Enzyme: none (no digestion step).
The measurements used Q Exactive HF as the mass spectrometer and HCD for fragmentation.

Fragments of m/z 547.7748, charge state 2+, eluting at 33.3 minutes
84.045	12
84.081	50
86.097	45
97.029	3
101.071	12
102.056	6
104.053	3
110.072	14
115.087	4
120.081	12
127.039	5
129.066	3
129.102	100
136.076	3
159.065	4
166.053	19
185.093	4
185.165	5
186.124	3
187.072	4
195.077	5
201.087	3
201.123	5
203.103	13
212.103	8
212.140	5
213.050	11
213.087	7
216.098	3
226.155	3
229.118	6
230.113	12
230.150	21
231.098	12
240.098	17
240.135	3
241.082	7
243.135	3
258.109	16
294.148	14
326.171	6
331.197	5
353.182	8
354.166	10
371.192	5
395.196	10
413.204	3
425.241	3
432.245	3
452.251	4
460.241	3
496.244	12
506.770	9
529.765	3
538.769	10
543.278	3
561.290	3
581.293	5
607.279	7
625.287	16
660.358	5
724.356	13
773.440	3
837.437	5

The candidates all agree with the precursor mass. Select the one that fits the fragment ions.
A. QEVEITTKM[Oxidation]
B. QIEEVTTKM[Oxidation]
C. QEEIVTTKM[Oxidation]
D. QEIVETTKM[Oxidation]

D (QEIVETTKM[Oxidation]).

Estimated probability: 0.99
Annotation: 84.045 -> imm(E-H2O); 84.081 -> imm(K-NH3); 86.097 -> imm(L/I); 101.071 -> a1; 102.056 -> imm(E); 104.053 -> imm(M); 166.053 -> y1; 230.113 -> a2; 230.150 -> y2-CH4SO; 240.098 -> b2-H2O; 241.082 -> b2-NH3; 258.109 -> b2; 294.148 -> y2; 331.197 -> y3-CH4SO; 353.182 -> b3-H2O; 354.166 -> b3-NH3; 371.192 -> b3; 395.196 -> y3; 432.245 -> y4-CH4SO; 452.251 -> b4-H2O; 460.241 -> internal-ETTK; 496.244 -> y4; 538.769 -> parent-H2O(2+); 561.290 -> y5-CH4SO; 581.293 -> b5-H2O; 607.279 -> y5-H2O; 625.287 -> y5; 660.358 -> y6-CH4SO; 724.356 -> y6; 773.440 -> y7-CH4SO; 837.437 -> y7